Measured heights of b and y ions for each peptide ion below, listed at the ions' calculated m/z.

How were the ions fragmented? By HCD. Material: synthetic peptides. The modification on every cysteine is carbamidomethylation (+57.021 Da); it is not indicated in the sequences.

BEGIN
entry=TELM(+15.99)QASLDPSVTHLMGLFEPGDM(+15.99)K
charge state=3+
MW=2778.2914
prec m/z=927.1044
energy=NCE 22
231.098:256 b2
294.148:185 y2
344.182:270 b3
491.217:389 b4
563.249:313 y5
619.276:269 b5
690.313:413 b6
692.292:105 y6
695.828:32 y12^2
746.352:48 y13^2
777.345:117 b7
839.360:68 y7
885.924:62 b16^2
887.929:1000 y16^2
890.429:139 b8
945.442:458 y17^2
970.976:86 b18^2
1001.984:331 y18^2
1005.456:221 b9
1009.466:170 y9
1044.511:71 b19^2
1045.500:977 y19^2
1081.019:648 y20^2
1109.032:119 b20^2
1140.506:83 y10
1145.048:410 y21^2
1218.566:231 y22^2
1253.590:44 y11
END

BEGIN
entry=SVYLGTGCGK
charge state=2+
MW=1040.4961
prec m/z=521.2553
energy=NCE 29
147.113:10 y1
187.108:297 b2
204.134:32 y2
346.673:10 y7^2
350.171:296 b3
364.165:43 y3
421.186:103 y4
428.205:67 y8^2
463.255:19 b4
520.277:2 b5
522.234:109 y5
579.255:1000 y6
692.340:400 y7
838.376:11 b8
855.403:618 y8
END

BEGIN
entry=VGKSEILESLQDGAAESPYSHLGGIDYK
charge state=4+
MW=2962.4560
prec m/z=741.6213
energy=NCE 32
147.113:536 y1
157.097:208 b2
285.192:78 b3
310.176:1000 y2
425.203:133 y3
428.742:103 b8^2
472.258:129 b9^2
501.267:112 b5
595.309:108 y5
614.351:399 b6
625.314:477 y11^2
652.330:438 y6
668.830:574 y12^2
714.372:227 b14^2
727.435:285 b7
733.352:458 y13^2
765.414:324 y7
768.870:389 y14^2
804.389:171 y15^2
809.399:115 b24^3
832.899:311 y16^2
856.477:278 b8
885.436:107 b26^3
890.413:384 y17^2
902.473:223 y8
943.509:354 b9
955.470:144 y27^3
989.505:270 y9
1249.621:400 y11
1336.653:151 y12
END

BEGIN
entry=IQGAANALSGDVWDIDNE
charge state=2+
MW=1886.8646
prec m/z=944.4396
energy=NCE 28
148.060:217 y1
242.150:349 b2
262.103:1000 y2
299.171:260 b3
370.208:325 b4
377.130:867 y3
441.246:219 b5
490.214:288 y4
555.289:235 b6
605.241:220 y5
626.326:787 b7
739.410:727 b8
791.321:386 y6
826.442:215 b9
883.463:88 b10
890.389:48 y7
998.490:650 b11
1097.559:827 b12
1149.469:121 y10
1262.554:37 y11
1283.638:210 b13
1398.665:572 b14
1511.749:114 b15
1626.776:70 b16
END

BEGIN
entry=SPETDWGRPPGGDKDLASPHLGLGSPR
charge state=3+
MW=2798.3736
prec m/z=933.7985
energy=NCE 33
175.119:240 y1
185.092:310 b2
272.172:84 y2
314.135:225 b3
415.182:72 b4
416.225:130 y4
418.741:349 y8^2
467.267:390 y9^2
510.783:116 y10^2
530.209:209 b5
586.331:596 y6
602.844:79 y12^2
699.415:409 y7
716.289:65 b6
724.404:104 y14^2
798.358:193 b15^2
836.474:208 y8
854.900:96 b16^2
887.466:65 y18^2
890.418:103 b17^2
929.411:265 b8
933.526:1000 y9
935.992:172 y19^2
1020.559:454 y10
1042.553:170 y21^2
1091.596:271 y11
1135.593:201 y22^2
1193.107:171 y23^2
1204.680:157 y12
1243.630:205 y24^2
1308.152:115 y25^2
1319.707:81 y13
1352.587:112 b13
1595.708:74 b15
END

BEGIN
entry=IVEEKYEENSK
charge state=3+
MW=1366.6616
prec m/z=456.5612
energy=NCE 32
147.113:195 y1
213.160:250 b2
234.145:244 y2
342.202:8 b3
348.188:260 y3
449.219:390 y7^2
477.230:277 y4
513.741:231 y8^2
578.262:382 y9^2
606.273:513 y5
627.796:775 y10^2
769.336:1000 y6
897.431:301 y7
1026.474:218 y8
1155.516:52 y9
END

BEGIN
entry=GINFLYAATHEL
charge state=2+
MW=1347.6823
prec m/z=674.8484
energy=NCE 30
132.102:26 y1
171.113:269 b2
285.156:789 b3
398.203:478 y3
402.698:7 y7^2
432.224:390 b4
499.251:265 y4
545.308:75 b5
570.288:303 y5
609.301:19 b11^2
641.325:466 y6
708.372:23 b6
779.409:14 b7
804.389:1000 y7
917.473:499 y8
1064.541:177 y9
1088.552:9 b10
1178.584:137 y10
END

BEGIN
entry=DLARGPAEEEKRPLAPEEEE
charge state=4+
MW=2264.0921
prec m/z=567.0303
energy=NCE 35
148.060:1000 y1
229.118:57 b2
277.103:25 y2
300.155:11 b3
305.669:6 b6^2
341.188:17 b7^2
405.709:15 b8^2
451.569:5 b12^3
456.257:31 b4
470.230:19 b9^2
483.920:6 b13^3
513.278:21 b5
521.614:12 b14^3
545.293:129 b15^3
577.644:109 b16^3
599.309:7 y10^2
610.331:13 b6
620.659:210 b17^3
655.989:9 y17^3
663.673:157 b18^3
676.849:43 b12^2
681.368:37 b7
706.687:40 b19^3
725.376:9 b13^2
781.918:52 b14^2
810.410:58 b8
817.436:377 b15^2
930.484:145 b17^2
939.453:24 b9
995.005:83 b18^2
1068.496:20 b10
1069.516:10 y9
END

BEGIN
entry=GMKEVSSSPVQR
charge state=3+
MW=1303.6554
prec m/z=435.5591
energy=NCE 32
175.119:125 y1
189.069:23 b2
201.627:3 y3^2
250.153:472 y4^2
273.141:4 b5^2
293.669:36 y5^2
303.178:229 y2
316.657:10 b6^2
317.164:26 b3
402.246:343 y3
446.207:81 b4
499.299:1000 y4
545.275:98 b5
558.804:10 y10^2
586.331:134 y5
632.307:46 b6
673.363:88 y6
719.339:29 b7
760.395:28 y7
806.371:17 b8
859.463:8 y8
988.506:7 y9
END

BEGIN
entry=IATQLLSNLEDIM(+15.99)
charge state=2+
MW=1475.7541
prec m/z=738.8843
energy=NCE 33
166.053:1000 y1
185.128:74 b2
279.137:257 y2
286.176:31 b3
394.164:60 y3
414.235:186 b4
523.207:25 y4
527.319:231 b5
636.291:25 y5
640.403:91 b6
727.435:20 b7
837.366:15 y7
841.478:61 b8
954.562:65 b9
1083.604:12 b10
1198.631:49 b11
END

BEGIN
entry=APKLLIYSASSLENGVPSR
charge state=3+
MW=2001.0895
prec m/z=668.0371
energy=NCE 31
169.097:196 b2
175.119:359 y1
180.106:72 y3^2
297.192:57 b3
315.172:123 y6^2
359.204:1000 y3
443.773:57 b8^2
458.272:117 y4
515.294:608 y5
523.360:154 b5
602.302:67 y12^2
629.337:463 y6
636.444:349 b6
740.376:110 y14^2
758.379:462 y7
772.920:55 b15^2
796.918:52 y15^2
799.508:110 b7
853.460:72 y16^2
871.463:229 y8
957.577:89 b9
958.495:85 y9
1045.527:201 y10
1116.564:73 y11
1131.641:100 b11
END

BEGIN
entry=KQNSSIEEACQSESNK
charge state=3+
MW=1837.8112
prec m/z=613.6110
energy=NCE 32
147.113:126 y1
257.161:30 b2
261.156:167 y2
273.138:22 b5^2
329.680:17 b6^2
346.664:22 y6^2
348.188:439 y3
371.204:55 b3
394.201:105 b7^2
426.679:227 y7^2
458.236:81 b4
458.722:111 b8^2
462.198:24 y8^2
477.230:231 y4
494.241:63 b9^2
545.268:454 b5
564.262:880 y5
658.352:739 b6
692.321:561 y6
787.394:681 b7
852.352:1000 y7
916.437:540 b8
923.389:552 y8
987.474:387 b9
1052.431:281 y9
1147.505:67 b10
1181.474:141 y10
END